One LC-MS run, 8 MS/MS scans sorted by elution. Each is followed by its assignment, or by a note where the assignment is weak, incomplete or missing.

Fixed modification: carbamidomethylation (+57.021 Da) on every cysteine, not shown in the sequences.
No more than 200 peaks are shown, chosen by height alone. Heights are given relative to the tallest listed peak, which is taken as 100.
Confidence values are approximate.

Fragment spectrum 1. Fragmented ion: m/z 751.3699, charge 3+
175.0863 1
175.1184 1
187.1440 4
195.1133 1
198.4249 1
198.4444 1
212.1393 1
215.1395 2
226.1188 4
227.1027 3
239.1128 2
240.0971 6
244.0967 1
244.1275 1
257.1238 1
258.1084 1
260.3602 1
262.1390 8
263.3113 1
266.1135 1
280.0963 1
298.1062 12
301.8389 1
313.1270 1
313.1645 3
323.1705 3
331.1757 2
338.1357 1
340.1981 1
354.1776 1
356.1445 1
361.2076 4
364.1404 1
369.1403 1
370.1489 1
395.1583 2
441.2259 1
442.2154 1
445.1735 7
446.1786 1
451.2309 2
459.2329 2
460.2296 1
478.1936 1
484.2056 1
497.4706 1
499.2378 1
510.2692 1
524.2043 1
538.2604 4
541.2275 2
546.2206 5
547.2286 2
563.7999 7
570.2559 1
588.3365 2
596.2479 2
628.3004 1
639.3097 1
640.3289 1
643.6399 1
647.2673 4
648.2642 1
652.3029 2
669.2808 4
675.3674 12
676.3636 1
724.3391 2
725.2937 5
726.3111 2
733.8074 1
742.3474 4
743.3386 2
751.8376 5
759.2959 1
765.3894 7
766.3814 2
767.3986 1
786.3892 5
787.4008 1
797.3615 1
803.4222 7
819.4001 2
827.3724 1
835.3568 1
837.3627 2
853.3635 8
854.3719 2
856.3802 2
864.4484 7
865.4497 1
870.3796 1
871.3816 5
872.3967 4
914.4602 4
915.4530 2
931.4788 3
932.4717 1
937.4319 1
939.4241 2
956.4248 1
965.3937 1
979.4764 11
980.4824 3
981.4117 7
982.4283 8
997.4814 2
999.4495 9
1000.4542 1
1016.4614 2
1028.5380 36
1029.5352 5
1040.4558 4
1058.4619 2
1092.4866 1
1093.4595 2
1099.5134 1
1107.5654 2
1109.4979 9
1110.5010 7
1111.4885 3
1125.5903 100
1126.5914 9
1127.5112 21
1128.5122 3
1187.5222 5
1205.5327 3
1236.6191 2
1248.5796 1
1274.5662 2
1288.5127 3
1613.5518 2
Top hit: KW[Oxidation]QGPEEQQPPQQSGGIVDK
Confidence: likely, 75%
Marked peaks:
195.1133: internal-PP
226.1188: internal-QP
227.1027: internal-PE
240.0971: internal-EQ-18
244.1275: y2-18
257.1238: internal-QQ
258.1084: internal-EQ
262.1390: y2
313.1645: b2-18
323.1705: internal-QPP
331.1757: b2
338.1357: internal-PEE-18
354.1776: internal-QQP
356.1445: internal-PEE
361.2076: y3
441.2259: b3-18
442.2154: b3-17
451.2309: internal-QQPP
459.2329: b3
484.2056: internal-PEEQ
499.2378: b4-17
538.2604: internal-PPQQS
588.3365: y6
652.3029: b11-18^2+
675.3674: y7
724.3391: b6-18
742.3474: b6
786.3892: y8-17
803.4222: y8
871.3816: b7
914.4602: y9-17
931.4788: y9
937.4319: b17-18^2+
982.4283: b8-17
999.4495: b8
1000.4542: b8 isotope
1028.5380: y10
1029.5352: y10 isotope
1099.5134: a9
1107.5654: y11-18
1109.4979: b9-18
1110.5010: b9-18 isotope
1125.5903: y11
1126.5914: y11 isotope
1127.5112: b9
1128.5122: b9 isotope
1236.6191: y12-17

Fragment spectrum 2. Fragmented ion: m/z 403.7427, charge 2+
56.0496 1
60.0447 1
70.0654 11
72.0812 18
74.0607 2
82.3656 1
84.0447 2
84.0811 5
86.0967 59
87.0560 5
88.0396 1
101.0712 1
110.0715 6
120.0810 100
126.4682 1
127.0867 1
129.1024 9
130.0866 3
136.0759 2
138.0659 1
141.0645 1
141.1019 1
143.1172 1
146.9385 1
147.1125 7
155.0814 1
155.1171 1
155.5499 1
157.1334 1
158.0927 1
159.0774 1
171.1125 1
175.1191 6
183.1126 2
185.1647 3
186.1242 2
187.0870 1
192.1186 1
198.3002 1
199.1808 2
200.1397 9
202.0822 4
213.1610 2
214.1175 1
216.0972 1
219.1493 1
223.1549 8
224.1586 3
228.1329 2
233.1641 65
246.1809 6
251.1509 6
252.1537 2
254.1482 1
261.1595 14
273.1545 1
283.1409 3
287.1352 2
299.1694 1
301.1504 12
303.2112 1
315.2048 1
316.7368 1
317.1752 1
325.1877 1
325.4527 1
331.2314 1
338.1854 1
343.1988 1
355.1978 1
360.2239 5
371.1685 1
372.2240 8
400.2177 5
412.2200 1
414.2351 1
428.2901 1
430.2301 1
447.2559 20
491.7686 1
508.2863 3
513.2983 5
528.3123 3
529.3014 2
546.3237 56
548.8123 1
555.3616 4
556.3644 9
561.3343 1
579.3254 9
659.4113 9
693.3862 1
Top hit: FLVSNVK
Confidence: confident, 99%
Modified residues: none
Marked peaks:
60.0447: immonium S
72.0812: immonium V
84.0811: immonium K-17
86.0967: immonium L/I
87.0560: immonium N
120.0810: immonium F
129.1024: y1-18
130.0866: y1-17
147.1125: y1
185.1647: internal-LV-28
186.1242: internal-NV-28
202.0822: internal-SN
213.1610: internal-LV
214.1175: internal-NV
233.1641: a2
246.1809: y2
261.1595: b2
283.1409: internal-VSN-18
301.1504: internal-VSN
343.1988: y3-17
360.2239: b3
400.2177: internal-VSNV
414.2351: internal-LVSN
430.2301: y4-17
447.2559: b4
528.3123: y5-18
529.3014: y5-17
546.3237: y5
659.4113: y6

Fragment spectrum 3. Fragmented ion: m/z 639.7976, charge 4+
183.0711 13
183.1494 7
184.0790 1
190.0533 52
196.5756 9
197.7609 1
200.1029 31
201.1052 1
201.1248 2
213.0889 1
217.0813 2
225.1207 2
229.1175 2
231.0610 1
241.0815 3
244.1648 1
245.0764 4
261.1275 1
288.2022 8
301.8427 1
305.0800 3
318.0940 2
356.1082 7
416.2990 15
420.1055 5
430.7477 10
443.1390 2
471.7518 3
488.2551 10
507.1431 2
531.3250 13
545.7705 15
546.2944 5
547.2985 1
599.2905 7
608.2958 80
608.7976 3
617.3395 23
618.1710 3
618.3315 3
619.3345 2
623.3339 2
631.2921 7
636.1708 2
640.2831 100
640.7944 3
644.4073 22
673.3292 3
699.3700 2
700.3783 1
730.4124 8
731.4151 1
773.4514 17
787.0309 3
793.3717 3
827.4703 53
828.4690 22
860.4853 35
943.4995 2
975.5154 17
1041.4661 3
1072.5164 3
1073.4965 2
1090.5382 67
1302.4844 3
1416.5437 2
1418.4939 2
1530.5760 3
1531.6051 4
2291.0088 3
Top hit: AQIDEFAHGDGVEEDDPLAGRGEK selected as M+1
Confidence: probable, 90%
Modified residues: none
Marked peaks:
200.1029: b2
201.1052: b2 isotope
471.7518: y9^2+
546.2944: y5
547.2985: y5 isotope
617.3395: y6
730.4124: y7
731.4151: y7 isotope
827.4703: y8
828.4690: y8 isotope

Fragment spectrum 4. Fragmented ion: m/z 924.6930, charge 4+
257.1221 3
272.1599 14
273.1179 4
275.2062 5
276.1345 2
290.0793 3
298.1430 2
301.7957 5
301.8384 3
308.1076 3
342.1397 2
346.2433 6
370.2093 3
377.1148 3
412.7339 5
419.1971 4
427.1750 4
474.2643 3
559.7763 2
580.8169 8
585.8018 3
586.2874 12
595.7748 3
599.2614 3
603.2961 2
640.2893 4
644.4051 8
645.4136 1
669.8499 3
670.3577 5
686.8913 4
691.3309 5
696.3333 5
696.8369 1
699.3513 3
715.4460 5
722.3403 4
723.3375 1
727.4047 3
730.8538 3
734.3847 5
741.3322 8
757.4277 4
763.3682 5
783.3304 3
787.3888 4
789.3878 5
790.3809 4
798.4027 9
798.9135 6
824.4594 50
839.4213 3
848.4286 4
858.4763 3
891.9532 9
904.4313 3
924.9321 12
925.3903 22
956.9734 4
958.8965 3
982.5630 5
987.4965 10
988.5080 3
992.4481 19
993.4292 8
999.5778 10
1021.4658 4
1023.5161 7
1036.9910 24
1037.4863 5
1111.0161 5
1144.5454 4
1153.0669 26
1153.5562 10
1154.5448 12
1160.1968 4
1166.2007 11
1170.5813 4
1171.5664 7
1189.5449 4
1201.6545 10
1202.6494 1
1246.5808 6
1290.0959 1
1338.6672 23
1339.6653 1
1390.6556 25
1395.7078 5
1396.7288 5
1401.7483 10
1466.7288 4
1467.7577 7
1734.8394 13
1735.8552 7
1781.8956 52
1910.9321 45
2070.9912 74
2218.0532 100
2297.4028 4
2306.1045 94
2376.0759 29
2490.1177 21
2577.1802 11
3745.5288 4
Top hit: SIAM[Oxidation]KPITEMSNASFCESVEAGHSDQGVAGQIAKK selected as M+1
Confidence: probable, 95%
Modified residues: oxidation on M4
Marked peaks:
257.1221: internal-AGQ
272.1599: b3
273.1179: internal-SNA
275.2062: y2
276.1345: internal-M[Oxidation]K
290.0793: internal-CE
346.2433: y3
370.2093: b7-18^2+
419.1971: b4
559.7763: b10^2+
603.2961: b11^2+
644.4051: y6
645.4136: y6 isotope
669.8499: y13^2+
670.3577: y13^2+ isotope
715.4460: y7
730.8538: b14-17^2+
757.4277: b7
789.3878: y16-18^2+
798.4027: y16^2+
839.4213: y17-17^2+
858.4763: b8
982.5630: y10-17
987.4965: b9
988.5080: b9 isotope
992.4481: b18-17^2+
999.5778: y10
1144.5454: y22-17^2+
1153.0669: y22^2+
1201.6545: y12
1202.6494: y12 isotope
1390.6556: b13
1395.7078: y14
1781.8956: y18
1910.9321: y19
2070.9912: y20
2218.0532: y21
2376.0759: y23
2490.1177: y24
2577.1802: y25

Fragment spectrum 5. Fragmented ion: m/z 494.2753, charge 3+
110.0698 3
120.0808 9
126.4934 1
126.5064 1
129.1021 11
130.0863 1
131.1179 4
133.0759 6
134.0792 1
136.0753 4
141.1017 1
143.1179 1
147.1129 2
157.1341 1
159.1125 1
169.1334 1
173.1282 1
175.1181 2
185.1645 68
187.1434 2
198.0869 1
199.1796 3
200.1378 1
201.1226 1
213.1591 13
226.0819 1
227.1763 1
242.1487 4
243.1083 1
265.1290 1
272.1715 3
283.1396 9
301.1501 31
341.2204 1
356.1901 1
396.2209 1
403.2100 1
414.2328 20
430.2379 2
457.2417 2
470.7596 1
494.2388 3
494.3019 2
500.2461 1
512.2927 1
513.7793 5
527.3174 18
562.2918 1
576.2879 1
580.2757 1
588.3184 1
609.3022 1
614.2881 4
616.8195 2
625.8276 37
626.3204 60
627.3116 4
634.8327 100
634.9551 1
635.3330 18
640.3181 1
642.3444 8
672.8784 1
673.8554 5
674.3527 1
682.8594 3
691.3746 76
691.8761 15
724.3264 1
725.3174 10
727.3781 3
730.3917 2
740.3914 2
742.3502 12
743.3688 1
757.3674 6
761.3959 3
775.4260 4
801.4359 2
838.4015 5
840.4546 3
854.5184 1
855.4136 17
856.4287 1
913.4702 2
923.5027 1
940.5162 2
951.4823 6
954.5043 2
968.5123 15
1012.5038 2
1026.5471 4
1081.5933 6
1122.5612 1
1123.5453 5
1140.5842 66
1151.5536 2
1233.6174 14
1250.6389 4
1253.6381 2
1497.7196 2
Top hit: VLQNLRDDLLN[Ammonia-loss]GK
Confidence: likely, 75%
Marked peaks:
129.1021: y1-18
130.0863: y1-17
147.1129: y1
185.1645: a2
199.1796: internal-LL-28
213.1591: b2
227.1763: internal-LL
242.1487: internal-LQ
243.1083: internal-QN
283.1396: y3-18
301.1501: y3
341.2204: b3
356.1901: internal-LQN
396.2209: y4-18
414.2328: y4
457.2417: y8^2+
500.2461: internal-LRDD
512.2927: internal-QNLR
513.7793: y9^2+
527.3174: y5
562.2918: y10-17^2+
625.8276: y11-18^2+
626.3204: y11-17^2+
634.8327: y11^2+
635.3330: y11^2+ isotope
642.3444: y6
682.8594: y12-17^2+
691.3746: y12^2+
691.8761: y12^2+ isotope
757.3674: y7
913.4702: y8
954.5043: b8
1026.5471: y9
1140.5842: y10
1250.6389: y11-18

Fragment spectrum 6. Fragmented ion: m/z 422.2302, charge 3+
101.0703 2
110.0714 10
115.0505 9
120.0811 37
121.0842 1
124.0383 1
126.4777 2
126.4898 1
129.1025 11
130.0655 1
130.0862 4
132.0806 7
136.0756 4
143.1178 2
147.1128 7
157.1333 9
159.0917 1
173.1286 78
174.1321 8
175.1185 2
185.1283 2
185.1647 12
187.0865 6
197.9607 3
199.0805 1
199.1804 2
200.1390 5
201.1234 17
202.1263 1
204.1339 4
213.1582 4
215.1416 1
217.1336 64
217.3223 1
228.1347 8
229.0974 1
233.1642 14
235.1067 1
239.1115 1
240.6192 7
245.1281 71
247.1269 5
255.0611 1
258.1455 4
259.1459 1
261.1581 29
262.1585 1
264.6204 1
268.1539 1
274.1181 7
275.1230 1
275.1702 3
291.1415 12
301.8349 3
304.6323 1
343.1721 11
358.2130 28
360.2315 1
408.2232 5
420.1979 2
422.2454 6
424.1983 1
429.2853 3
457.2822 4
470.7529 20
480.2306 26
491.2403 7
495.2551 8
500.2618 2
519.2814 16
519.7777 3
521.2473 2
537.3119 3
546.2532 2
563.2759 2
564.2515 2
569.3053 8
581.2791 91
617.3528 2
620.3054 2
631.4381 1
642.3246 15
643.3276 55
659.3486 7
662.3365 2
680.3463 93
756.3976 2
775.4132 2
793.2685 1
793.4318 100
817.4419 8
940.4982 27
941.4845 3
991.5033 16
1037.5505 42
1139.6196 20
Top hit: GGIPFLVTHD[Dehydrated]AR
Confidence: probable, 85%
Modified residues: dehydration on D10
Marked peaks:
110.0714: immonium H
115.0505: b2
120.0811: immonium F
121.0842: immonium F isotope
173.1286: internal-VT-28
174.1321: internal-VT-28 isotope
175.1185: y1
185.1647: internal-LV-28
200.1390: a3
201.1234: internal-VT
202.1263: internal-VT isotope
213.1582: internal-LV
217.1336: internal-PF-28
228.1347: b3
233.1642: internal-FL-28
239.1115: internal-TH
240.6192: y4^2+
245.1281: internal-PF
261.1581: internal-FL
262.1585: internal-FL isotope
291.1415: y5^2+
343.1721: y3
358.2130: internal-IPF
457.2822: internal-PFLV
470.7529: y8^2+
480.2306: y4
519.2814: y9^2+
564.2515: y5-17
581.2791: y5
662.3365: y6-18
680.3463: y6
775.4132: y7-18
793.4318: y7
940.4982: y8
1037.5505: y9

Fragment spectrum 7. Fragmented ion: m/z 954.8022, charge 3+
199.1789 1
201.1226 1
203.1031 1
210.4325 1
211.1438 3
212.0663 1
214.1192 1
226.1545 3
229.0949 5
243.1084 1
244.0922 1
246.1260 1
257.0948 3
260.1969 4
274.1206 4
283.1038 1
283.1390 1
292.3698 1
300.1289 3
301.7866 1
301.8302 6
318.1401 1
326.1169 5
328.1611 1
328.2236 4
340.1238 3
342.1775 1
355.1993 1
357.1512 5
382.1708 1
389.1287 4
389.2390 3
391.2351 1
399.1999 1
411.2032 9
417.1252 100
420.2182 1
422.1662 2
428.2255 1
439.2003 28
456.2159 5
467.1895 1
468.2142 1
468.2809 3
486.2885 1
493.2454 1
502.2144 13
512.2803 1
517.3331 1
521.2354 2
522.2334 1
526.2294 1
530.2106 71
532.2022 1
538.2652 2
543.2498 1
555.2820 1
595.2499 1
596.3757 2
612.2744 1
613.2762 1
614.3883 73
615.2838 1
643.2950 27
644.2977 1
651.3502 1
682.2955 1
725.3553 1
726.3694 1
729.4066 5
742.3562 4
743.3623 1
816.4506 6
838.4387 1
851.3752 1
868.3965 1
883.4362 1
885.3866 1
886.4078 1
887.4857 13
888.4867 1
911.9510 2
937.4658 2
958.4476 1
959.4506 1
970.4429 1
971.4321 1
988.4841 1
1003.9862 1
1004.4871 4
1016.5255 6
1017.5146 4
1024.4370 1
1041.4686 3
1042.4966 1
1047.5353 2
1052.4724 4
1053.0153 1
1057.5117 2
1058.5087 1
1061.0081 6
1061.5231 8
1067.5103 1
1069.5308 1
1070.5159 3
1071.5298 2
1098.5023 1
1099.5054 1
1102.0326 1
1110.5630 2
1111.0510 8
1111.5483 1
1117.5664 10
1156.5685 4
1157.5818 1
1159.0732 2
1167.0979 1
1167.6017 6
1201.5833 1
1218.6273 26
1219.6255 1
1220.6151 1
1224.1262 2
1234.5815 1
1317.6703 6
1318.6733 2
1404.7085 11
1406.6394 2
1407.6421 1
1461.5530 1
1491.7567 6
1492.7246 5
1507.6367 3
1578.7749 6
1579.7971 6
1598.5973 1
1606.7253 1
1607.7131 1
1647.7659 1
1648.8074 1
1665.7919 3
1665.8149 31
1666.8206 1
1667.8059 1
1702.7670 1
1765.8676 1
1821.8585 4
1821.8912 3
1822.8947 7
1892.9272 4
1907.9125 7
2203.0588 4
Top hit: no reliable match

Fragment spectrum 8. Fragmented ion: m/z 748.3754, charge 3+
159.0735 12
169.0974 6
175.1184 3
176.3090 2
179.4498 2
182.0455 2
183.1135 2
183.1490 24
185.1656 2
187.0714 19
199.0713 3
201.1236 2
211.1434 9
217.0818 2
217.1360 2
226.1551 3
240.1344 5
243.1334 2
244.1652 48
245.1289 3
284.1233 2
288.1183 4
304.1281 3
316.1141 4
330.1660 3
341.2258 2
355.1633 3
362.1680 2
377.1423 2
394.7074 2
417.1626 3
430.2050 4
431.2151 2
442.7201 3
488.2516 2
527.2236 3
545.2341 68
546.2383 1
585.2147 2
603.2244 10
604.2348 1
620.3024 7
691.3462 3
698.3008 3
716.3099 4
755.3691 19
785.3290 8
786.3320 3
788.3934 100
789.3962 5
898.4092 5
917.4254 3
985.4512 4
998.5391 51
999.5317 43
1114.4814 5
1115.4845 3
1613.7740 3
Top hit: DAETGELSLSELPIPAAW[Trp->Kynurenin]DPK
Confidence: probable, 85%
Modified residues: oxidation to kynurenine on W18
Marked peaks:
159.0735: a2
169.0974: internal-PA
183.1135: internal-LS-18
183.1490: internal-LP-28
187.0714: b2
199.0713: internal-SE-18
201.1236: internal-LS
211.1434: internal-LP
217.0818: internal-SE
226.1551: y2-18
240.1344: internal-PAA
243.1334: internal-EL
244.1652: y2
288.1183: a3
316.1141: b3
330.1660: internal-ELS
417.1626: b4
545.2341: internal-PAAW[Trp->Kynurenin]D
546.2383: internal-PAAW[Trp->Kynurenin]D isotope
585.2147: b6-18
603.2244: b6
620.3024: y5
691.3462: y6
698.3008: b7-18
716.3099: b7
785.3290: b8-18
786.3320: b8-18 isotope
788.3934: y7
789.3962: y7 isotope
898.4092: b9-18
985.4512: b10-18
998.5391: y9
1114.4814: b11-18
1115.4845: b11-18 isotope

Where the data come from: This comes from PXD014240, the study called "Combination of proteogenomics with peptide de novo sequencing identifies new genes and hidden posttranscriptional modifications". The sample comes from Sordaria macrospora. The sample: strain: R19027 (wild type); genotype: wild type; genome: PRJNA391581; material: mycelium; time: 7 days; medium: BMM liquid medium; method: trypsin digestion, pH 8. The digestion used trypsin.